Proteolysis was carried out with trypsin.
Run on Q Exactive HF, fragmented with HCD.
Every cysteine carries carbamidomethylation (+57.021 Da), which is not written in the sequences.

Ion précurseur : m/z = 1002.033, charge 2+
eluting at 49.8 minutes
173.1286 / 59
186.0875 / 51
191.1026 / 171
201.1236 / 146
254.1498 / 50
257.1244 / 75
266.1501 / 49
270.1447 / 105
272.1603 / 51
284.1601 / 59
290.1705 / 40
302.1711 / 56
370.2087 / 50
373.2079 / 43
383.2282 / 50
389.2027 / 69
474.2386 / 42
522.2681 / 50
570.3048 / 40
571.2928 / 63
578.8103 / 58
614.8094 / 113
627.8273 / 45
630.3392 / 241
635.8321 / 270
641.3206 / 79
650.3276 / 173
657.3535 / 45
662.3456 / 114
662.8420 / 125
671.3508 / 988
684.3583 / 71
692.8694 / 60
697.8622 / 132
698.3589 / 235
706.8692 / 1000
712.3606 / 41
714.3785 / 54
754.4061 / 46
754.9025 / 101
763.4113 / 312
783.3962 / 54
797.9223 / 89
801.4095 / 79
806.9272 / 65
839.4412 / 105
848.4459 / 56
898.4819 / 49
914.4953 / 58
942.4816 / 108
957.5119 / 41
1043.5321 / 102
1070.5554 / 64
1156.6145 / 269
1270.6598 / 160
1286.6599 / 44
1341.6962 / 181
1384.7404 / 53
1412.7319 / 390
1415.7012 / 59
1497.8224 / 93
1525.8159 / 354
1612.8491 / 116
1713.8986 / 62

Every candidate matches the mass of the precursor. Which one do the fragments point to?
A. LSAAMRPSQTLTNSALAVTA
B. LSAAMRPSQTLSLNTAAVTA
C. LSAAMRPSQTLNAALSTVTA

C, peptide LSAAMRPSQTLNAALSTVTA. Count the b and y ions that match: 13 for A, 13 for B and 23 for C.

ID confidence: secure
What each peak is:
* 173.1286 = a2
* 186.0875 = int NA
* 191.1026 = y2
* 201.1236 = b2
* 254.1498 = b3-H2O
* 257.1244 = int NAA
* 272.1603 = b3
* 284.1601 = int LST-H2O
* 290.1705 = y3
* 302.1711 = int LST
* 370.2087 = int LNAA
* 373.2079 = y4-H2O
* 389.2027 = int STVT
* 474.2386 = b5
* 522.2681 = b10²⁺
* 578.8103 = b11²⁺
* 630.3392 = b6
* 635.8321 = b12²⁺
* 641.3206 = int PSQTLN
* 662.3456 = b13-H2O²⁺
* 662.8420 = b13-NH3²⁺
* 671.3508 = b13²⁺
* 697.8622 = b14-H2O²⁺
* 698.3589 = b14-NH3²⁺
* 706.8692 = b14²⁺
* 754.4061 = b15-H2O²⁺
* 754.9025 = b15-NH3²⁺
* 763.4113 = b15²⁺
* 797.9223 = b16-H2O²⁺
* 806.9272 = b16²⁺
* 848.4459 = b17-H2O²⁺
* 942.4816 = b9
* 957.5119 = b19²⁺
* 1043.5321 = b10
* 1156.6145 = b11
* 1270.6598 = b12
* 1341.6962 = b13
* 1384.7404 = a14
* 1412.7319 = b14
* 1497.8224 = a15
* 1525.8159 = b15
* 1612.8491 = b16
* 1713.8986 = b17